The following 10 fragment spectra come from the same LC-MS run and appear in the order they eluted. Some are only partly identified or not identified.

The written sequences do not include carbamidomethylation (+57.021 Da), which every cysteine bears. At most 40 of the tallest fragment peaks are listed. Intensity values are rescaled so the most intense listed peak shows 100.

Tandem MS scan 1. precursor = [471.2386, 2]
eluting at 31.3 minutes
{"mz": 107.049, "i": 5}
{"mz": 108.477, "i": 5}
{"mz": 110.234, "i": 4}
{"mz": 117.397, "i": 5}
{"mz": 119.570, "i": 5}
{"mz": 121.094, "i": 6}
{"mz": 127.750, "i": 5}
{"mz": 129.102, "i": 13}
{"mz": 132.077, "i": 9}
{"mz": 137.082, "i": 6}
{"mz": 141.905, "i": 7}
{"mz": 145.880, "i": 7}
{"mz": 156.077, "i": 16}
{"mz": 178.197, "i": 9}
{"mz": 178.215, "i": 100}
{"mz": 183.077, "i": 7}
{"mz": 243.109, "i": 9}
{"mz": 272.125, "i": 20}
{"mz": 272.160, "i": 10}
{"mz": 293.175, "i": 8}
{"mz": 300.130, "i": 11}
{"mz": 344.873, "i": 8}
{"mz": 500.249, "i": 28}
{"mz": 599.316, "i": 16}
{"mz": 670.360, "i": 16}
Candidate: GDVAVTVSGH
Confidence: 0.99
Mods: none
Elemental formula: C39H64N12O15
Peaks accounted for:
156.08 → y1
300.13 → y3
500.25 → y5
599.32 → y6
670.36 → y7
272.13 → b3
272.16 → int(AVT)

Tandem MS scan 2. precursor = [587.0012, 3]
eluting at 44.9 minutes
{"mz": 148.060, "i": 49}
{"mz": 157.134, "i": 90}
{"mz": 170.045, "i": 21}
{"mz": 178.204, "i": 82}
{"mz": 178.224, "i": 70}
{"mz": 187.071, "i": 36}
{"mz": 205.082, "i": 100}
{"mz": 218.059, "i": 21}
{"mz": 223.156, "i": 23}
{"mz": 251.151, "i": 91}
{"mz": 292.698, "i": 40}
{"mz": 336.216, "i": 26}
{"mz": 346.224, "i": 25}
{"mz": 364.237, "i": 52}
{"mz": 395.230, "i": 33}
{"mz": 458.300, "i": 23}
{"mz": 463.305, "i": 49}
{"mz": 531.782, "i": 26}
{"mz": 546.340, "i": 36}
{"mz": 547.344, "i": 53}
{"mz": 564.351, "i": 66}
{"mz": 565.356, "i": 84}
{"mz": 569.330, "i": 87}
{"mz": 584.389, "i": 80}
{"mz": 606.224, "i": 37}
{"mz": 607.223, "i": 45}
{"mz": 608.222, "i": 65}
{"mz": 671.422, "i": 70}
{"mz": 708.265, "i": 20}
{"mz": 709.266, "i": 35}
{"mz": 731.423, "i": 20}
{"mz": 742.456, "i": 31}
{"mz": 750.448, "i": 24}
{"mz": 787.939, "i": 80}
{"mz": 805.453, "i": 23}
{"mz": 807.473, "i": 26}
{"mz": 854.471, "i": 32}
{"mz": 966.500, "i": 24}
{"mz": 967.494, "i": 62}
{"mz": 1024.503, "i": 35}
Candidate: AINEKLGQYASPLAKR
Confidence: 0.40
Runners-up: something unlisted [0.60]
Peaks accounted for:
584.39 → y5
292.70 → y5 2+
671.42 → y6
336.22 → y6 2+
742.46 → y7
787.94 → y14 2+
854.47 → b8
157.13 → a2

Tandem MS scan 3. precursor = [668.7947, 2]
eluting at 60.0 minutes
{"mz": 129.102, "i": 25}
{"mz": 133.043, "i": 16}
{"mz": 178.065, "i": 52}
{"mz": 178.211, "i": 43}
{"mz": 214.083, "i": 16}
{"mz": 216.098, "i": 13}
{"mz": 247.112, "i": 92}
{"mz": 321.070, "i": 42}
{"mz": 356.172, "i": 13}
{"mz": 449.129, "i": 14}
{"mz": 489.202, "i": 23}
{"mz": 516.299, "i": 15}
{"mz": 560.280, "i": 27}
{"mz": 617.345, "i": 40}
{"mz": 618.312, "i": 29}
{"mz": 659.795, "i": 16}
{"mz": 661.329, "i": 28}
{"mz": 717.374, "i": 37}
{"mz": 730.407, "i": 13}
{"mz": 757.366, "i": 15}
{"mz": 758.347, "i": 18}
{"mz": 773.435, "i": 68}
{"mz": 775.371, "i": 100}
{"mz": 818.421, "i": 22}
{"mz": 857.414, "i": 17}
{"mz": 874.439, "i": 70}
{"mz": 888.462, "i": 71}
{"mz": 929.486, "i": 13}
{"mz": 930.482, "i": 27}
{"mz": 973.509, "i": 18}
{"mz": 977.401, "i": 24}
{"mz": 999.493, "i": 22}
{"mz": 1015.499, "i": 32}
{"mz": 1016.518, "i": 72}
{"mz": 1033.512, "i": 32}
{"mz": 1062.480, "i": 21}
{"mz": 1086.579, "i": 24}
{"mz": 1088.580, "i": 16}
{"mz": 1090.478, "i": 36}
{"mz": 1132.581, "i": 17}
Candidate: CCQDGVTRLPM
Confidence: 0.99
Mods: only the fixed ones
Elemental formula: C52H89N17O18S3
Peaks accounted for:
247.11 → y2
516.30 → y4
617.35 → y5
773.44 → y7
888.46 → y8
1016.52 → y9
321.07 → b2
449.13 → b3
977.40 → b8
489.20 → b8 2+
1090.48 → b9
999.49 → y9-NH3
133.04 → a1
1062.48 → a9
659.80 → parent-H2O 2+

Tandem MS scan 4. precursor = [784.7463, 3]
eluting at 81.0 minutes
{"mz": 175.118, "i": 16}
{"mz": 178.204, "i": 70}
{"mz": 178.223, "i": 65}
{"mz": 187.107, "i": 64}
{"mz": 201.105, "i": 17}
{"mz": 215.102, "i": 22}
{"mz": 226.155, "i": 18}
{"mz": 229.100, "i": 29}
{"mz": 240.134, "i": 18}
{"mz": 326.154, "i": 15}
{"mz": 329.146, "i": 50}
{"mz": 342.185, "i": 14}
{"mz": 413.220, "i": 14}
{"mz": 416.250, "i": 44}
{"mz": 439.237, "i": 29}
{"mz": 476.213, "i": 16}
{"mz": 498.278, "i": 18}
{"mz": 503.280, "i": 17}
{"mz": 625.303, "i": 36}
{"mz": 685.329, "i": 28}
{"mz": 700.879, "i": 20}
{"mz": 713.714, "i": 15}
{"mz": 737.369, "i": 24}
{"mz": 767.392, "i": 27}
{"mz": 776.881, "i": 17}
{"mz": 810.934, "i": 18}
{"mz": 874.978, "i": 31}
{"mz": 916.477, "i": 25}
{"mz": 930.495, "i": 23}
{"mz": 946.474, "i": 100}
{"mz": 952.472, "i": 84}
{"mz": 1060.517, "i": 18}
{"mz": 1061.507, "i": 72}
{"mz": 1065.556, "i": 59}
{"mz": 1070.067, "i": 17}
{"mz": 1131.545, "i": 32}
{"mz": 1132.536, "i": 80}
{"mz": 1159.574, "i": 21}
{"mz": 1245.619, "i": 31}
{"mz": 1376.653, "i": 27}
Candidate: N[Deamidated]VNFQKAINEKLGQYTSPTAK
Confidence: 0.85
Runners-up: NVN[Deamidated]FQKAINEKLGQYTSPTAK [0.10]
Mods: deamidation on N1
Elemental formula: C104H166N28O34
Peaks accounted for, taking the likeliest candidate:
416.25 → y4
503.28 → y5
767.39 → y7
952.47 → y9
1065.56 → y10
810.93 → y15 2+
874.98 → y16 2+
215.10 → b2
329.15 → b3
476.21 → b4
1159.57 → b10
700.88 → b12 2+
930.50 → y17-NH3 2+
187.11 → a2

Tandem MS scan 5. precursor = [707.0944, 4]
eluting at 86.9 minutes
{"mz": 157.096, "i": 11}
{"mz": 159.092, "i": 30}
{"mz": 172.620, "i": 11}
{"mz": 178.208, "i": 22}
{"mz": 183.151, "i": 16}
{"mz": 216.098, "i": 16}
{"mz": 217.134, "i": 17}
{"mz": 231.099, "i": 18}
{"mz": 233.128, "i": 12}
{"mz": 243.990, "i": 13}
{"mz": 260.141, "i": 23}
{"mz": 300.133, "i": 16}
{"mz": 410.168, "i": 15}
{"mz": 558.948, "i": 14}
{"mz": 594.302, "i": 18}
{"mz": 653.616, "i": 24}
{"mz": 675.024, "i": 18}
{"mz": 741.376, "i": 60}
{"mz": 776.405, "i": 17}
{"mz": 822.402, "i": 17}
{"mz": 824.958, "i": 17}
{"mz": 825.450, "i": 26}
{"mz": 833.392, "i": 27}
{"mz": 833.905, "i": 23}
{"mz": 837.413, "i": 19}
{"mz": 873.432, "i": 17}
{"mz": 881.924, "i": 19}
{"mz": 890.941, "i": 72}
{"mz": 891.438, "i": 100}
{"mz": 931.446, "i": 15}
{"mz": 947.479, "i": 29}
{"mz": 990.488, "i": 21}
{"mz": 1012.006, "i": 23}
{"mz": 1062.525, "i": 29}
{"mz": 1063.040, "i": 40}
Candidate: SGAQATWTELPW[Oxidation]PHEKVDGALCVEK
Confidence: 0.35
Runners-up: SGAQATWTELP[Oxidation]WPHEKVDGALCVEK [0.05]; something unlisted [0.60]
Peaks accounted for, taking the likeliest candidate:
776.41 → y7
891.44 → y8
990.49 → y9
741.38 → y13 2+
890.94 → y15 2+
594.30 → y15 3+
947.48 → y16 2+
1012.01 → y17 2+
1062.53 → y18 2+
216.10 → b3
833.39 → y14-H2O 2+
833.91 → y14-NH3 2+
881.92 → y15-H2O 2+
231.10 → int(TE)
300.13 → int(PW[Oxidation])
159.09 → immonium W

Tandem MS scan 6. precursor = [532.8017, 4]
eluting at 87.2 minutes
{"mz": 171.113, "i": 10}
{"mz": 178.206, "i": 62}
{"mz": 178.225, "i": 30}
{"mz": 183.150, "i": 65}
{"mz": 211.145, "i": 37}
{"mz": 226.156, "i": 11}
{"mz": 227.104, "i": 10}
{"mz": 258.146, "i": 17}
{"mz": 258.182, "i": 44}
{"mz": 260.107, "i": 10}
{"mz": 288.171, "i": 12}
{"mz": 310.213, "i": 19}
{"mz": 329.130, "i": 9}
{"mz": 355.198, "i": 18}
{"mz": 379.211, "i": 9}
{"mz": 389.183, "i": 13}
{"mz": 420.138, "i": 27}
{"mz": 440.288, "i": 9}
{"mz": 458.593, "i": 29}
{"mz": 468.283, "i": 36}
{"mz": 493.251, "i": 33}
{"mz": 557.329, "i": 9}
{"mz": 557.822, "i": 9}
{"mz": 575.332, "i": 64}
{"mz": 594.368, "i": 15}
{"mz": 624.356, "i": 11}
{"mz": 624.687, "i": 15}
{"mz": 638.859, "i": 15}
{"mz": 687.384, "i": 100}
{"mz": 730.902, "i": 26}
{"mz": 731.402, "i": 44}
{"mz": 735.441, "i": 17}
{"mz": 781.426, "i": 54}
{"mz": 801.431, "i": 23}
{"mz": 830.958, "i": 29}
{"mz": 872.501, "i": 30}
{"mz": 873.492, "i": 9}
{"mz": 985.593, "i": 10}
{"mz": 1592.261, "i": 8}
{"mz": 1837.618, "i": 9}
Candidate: SGIPIVTSPYQIHFTK[Methyl]TPK
Confidence: 0.40
Runners-up: SGIPIVTSPYQIHFTKTPK[Methyl] [0.40]; something unlisted [0.20]
Peaks accounted for, taking the likeliest candidate:
735.44 → y6
872.50 → y7
985.59 → y8
557.33 → y9 2+
638.86 → y10 2+
687.38 → y11 2+
458.59 → y11 3+
730.90 → y12 2+
781.43 → y13 2+
830.96 → y14 2+
624.36 → y16 3+
258.15 → b3
355.20 → b4
468.28 → b5
226.16 → y2-H2O
440.29 → a5
310.21 → int(PIV)
379.21 → int(QIH)
389.18 → int(PYQ)
624.69 → y16 3+ isotope
731.40 → y12 2+ isotope

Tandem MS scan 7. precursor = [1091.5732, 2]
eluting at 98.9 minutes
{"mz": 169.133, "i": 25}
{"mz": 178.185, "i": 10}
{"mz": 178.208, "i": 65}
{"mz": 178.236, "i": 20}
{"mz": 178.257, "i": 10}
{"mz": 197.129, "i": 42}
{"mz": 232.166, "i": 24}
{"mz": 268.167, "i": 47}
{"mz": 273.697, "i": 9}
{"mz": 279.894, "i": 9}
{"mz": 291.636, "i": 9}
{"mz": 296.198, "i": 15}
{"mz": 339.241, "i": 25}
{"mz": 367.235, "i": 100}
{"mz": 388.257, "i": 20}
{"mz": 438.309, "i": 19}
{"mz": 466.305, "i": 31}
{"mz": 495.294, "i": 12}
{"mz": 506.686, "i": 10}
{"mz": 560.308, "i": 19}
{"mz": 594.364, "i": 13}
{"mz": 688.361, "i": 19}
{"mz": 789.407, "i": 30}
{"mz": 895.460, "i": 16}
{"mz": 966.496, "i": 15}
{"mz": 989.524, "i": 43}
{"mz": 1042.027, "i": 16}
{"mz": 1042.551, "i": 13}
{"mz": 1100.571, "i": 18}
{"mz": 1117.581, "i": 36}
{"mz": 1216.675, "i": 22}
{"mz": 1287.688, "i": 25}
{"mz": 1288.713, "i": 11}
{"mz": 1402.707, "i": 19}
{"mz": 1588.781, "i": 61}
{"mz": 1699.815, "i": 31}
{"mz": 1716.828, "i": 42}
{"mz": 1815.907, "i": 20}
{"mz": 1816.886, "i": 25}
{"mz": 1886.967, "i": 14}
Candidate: not identified

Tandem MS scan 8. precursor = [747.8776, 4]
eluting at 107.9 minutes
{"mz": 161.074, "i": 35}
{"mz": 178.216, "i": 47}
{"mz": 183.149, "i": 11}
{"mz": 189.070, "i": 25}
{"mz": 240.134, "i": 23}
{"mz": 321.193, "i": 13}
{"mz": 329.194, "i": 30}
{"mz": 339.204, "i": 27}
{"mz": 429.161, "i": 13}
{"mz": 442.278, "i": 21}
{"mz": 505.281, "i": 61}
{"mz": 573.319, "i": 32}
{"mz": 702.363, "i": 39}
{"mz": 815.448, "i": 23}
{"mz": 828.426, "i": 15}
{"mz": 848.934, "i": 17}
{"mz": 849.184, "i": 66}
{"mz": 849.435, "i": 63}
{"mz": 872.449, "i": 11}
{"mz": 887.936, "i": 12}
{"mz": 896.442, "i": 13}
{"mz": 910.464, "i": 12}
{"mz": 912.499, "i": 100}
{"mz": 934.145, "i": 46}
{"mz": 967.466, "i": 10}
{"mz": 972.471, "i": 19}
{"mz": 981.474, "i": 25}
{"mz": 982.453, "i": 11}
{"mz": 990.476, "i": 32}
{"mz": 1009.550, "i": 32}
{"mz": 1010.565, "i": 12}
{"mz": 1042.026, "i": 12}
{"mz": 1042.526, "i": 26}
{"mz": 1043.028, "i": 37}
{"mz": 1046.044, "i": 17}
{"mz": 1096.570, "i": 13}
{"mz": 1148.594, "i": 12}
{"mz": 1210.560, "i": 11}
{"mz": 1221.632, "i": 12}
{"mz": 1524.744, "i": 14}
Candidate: GMADQD[Dehydrated]GLKPIIDKPSEDSPPLEMLGPR
Confidence: 0.20
Runners-up: GMAD[Dehydrated]QDGLKPIIDKPSEDSPPLEMLGPR [0.20]; something unlisted [0.60]
Peaks accounted for, taking the likeliest candidate:
329.19 → y3
442.28 → y4
573.32 → y5
702.36 → y6
815.45 → y7
912.50 → y8
1009.55 → y9
505.28 → y9 2+
1524.74 → y14
1046.04 → y19 2+
910.46 → y25 3+
934.15 → y26 3+
189.07 → b2
1221.63 → b12
990.48 → b19 2+
981.47 → b19-H2O 2+
161.07 → a2
429.16 → int(PSED)

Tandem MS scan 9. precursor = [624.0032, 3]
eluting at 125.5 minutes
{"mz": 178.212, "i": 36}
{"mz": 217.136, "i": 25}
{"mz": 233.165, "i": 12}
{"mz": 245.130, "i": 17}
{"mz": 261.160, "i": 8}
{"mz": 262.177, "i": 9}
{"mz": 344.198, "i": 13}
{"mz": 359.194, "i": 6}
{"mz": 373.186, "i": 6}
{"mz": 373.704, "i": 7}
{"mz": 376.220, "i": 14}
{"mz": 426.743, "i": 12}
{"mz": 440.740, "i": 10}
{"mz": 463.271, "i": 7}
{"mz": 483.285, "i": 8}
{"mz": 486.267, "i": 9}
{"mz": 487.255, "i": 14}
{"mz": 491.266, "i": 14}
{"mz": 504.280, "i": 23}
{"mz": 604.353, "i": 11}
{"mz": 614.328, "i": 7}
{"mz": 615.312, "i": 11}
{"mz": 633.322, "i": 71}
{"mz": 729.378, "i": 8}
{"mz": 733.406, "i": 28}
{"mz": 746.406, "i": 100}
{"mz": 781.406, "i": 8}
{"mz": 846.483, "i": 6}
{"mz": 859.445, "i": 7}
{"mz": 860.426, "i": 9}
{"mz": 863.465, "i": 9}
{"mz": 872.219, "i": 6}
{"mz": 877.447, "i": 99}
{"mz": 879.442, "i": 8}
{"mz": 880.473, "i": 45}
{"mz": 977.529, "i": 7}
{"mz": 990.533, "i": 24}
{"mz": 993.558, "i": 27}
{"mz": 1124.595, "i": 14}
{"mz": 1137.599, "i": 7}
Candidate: not identified

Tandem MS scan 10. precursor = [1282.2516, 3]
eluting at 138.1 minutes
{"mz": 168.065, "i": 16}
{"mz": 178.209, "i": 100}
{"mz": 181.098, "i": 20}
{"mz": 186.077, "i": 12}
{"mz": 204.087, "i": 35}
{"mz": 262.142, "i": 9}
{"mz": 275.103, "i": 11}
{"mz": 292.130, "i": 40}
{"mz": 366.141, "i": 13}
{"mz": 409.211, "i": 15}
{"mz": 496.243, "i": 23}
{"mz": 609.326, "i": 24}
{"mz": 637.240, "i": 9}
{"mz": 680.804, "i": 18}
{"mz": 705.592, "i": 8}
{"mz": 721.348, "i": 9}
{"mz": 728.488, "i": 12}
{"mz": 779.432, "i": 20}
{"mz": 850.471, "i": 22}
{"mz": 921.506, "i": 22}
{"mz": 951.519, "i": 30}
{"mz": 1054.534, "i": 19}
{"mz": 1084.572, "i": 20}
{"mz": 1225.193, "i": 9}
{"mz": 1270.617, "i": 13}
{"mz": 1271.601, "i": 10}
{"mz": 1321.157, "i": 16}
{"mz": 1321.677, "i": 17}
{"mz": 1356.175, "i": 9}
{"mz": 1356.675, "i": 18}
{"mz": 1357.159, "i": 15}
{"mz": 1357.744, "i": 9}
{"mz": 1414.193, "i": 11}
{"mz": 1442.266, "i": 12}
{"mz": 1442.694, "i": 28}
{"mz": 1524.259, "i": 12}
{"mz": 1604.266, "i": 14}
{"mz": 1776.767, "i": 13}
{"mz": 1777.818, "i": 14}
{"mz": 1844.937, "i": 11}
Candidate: YQEDTCYGDAGSAFAVHDLEKNTWYAAGILSFDK at M+2
Confidence: 0.60
Runners-up: YQEDTCYGDAGSAFAVHDLEKN[Deamidated]TWYAAGILSFDK at M+1 [0.30]
Peaks accounted for, taking the likeliest candidate:
262.14 → y2
409.21 → y3
496.24 → y4
609.33 → y5
779.43 → y7
850.47 → y8
921.51 → y9
1084.57 → y10
1054.53 → y18 2+
1356.18 → y25 2+
292.13 → b2
637.24 → b5
275.10 → b2-NH3
1356.68 → y25 2+ isotope

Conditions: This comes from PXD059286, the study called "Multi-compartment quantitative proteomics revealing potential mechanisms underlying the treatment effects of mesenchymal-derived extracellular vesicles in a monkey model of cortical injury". Taxonomy: Macaca mulatta. Sample conditions: material: depleted plasma; health: cortical injury of primary motor cortex; time: 14 days after injury (before second infusion). Enzyme used for proteolysis: trypsin. Acquisition details: instrument Orbitrap Fusion Lumos, fragmentation HCD.